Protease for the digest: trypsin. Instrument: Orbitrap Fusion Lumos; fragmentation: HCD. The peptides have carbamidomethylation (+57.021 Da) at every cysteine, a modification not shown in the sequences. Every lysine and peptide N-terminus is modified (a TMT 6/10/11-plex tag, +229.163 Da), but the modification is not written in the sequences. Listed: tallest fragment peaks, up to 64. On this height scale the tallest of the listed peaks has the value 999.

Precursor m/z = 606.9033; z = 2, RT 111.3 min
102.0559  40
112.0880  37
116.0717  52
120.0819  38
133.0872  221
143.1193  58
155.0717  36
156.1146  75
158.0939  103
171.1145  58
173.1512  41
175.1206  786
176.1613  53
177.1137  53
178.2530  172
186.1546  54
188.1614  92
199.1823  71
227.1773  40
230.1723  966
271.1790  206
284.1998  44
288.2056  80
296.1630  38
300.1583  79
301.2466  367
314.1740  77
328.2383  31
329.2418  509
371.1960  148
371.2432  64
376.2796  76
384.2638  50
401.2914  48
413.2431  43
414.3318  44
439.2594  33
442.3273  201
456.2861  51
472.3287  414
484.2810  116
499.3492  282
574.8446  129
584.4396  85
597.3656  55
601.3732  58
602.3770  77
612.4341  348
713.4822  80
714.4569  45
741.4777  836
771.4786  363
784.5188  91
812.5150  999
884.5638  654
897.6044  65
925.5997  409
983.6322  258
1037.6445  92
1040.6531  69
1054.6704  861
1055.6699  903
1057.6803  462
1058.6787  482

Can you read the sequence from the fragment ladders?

From precursor m/z 606.9033 and charge 2+, the neutral mass comes to 1211.792 Da.

y series read C-terminus first; origin at water plus a proton (19.018):
y1 175.1206: +156.1028 = R
y2 288.2056: +113.0850 = L/I
y3 401.2914: +113.0858 = L/I
y4 472.3287: +71.0373 = A
y5 601.3732: +129.0445 = E
y6 714.4569: +113.0837 = L/I
y7 771.4786: +57.0217 = G
y8 884.5638: +113.0852 = L/I
What is left from the last y ion to MH+: 328.24 = V with the terminal +229.16

Starting from a proton (1.007), the b series reads from the N-terminus:
b1 329.2418: +328.2345 = V with the terminal +229.16
b2 442.3273: +113.0855 = L/I
b3 499.3492: +57.0219 = G
b4 612.4341: +113.0849 = L/I
b5 741.4777: +129.0436 = E
b6 812.5150: +71.0373 = A
b7 925.5997: +113.0847 = L/I
From the final b ion to the whole peptide (MH+ minus water): 269.19 = possibly L/I + R

This spectrum was matched to VLGLEALIR, which has a computed mass of 1211.780 Da. Telling L from I takes more than these masses.

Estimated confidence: 99%
Peak identities: 102.0559 E immonium | 112.0880 R-NH3 immonium | 143.1193 int(LG-CO) | 158.0939 y1-NH3 | 171.1145 int(LG) | 175.1206 y1 | 199.1823 int(LI-CO) | 227.1773 int(LI) | 230.1723 tag ion | 271.1790 y2-NH3 | 284.1998 int(LGL) | 288.2056 y2 | 296.1630 int(LEA-H2O) | 300.1583 int(GLE) | 301.2466 a1 | 314.1740 int(LEA) | 329.2418 b1 | 371.1960 int(GLEA) | 384.2638 y3-NH3 | 401.2914 y3 | 413.2431 int(LGLE) | 414.3318 a2 | 442.3273 b2 | 472.3287 y4 | 499.3492 b3 | 584.4396 a4 | 601.3732 y5 | 612.4341 b4 | 713.4822 a5 | 714.4569 y6 | 741.4777 b5 | 771.4786 y7 | 784.5188 a6 | 812.5150 b6 | 884.5638 y8 | 897.6044 a7 | 925.5997 b7